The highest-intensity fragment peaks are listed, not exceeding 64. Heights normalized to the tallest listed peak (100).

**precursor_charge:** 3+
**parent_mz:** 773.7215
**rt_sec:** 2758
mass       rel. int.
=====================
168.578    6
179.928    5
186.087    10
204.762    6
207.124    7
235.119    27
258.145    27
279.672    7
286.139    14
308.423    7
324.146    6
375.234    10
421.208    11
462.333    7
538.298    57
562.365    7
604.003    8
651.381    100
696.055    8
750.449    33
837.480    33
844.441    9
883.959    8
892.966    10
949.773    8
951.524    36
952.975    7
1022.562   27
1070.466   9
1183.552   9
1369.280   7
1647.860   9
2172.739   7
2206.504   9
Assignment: N[Deamidated]GIYSPHWNLNANSVIYVTR (95%)
PTMs: deamidation on N1 | Elemental formula: C105H155N29O31 | Monoisotopic mass: 2318.1444 Da | Precursor error: -0.7 ppm | Neutral mass: 2318.143 Da
Peak annotations: 186.087 [internal-NA], 207.124 [internal-PH-28], 235.119 [internal-PH], 258.145 [a3], 286.139 [b3], 324.146 [internal-HW], 375.234 [y3], 421.208 [internal-GIYS], 538.298 [y4], 651.381 [y5], 750.449 [y6], 837.480 [y7], 951.524 [y8], 1022.562 [y9], 1070.466 [b9], 1183.552 [b10]

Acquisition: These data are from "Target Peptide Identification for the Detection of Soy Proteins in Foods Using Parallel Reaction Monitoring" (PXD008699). Taxonomy: Glycine max. Recorded for this sample: material: seed (soy ingredient); extract: Tris-HCl urea DTT PVPP buffer, tryptic digest. Proteins were cut into peptides with trypsin. Tandem mass spectra were obtained on Q Exactive by means of HCD fragmentation.